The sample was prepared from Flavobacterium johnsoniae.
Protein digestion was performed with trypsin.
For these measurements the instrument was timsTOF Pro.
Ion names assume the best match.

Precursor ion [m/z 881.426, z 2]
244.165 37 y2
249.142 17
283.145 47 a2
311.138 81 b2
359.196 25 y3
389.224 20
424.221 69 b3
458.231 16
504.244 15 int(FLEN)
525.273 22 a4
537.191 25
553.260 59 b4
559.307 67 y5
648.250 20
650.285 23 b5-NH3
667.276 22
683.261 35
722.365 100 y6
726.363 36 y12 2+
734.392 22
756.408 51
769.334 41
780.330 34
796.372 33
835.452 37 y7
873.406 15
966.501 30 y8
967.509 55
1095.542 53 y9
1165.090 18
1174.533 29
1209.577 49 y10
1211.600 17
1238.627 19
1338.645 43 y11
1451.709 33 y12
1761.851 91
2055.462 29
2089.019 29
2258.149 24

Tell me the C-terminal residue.
It is lysine (K).

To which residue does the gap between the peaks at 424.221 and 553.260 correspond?
The match is glutamate (E): gap 129.039, residue mass 129.043.

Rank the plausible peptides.
YFLENEMLYSLDPK (99%)

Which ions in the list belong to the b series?
b2, b3 and b4.

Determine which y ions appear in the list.
y2, y3, y5, y6, y7, y8, y9, y10, y11 and y12.

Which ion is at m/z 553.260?
m/z 553.260: b4, the first 4 residues (YFLE), charge 1+.

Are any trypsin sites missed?
It has none.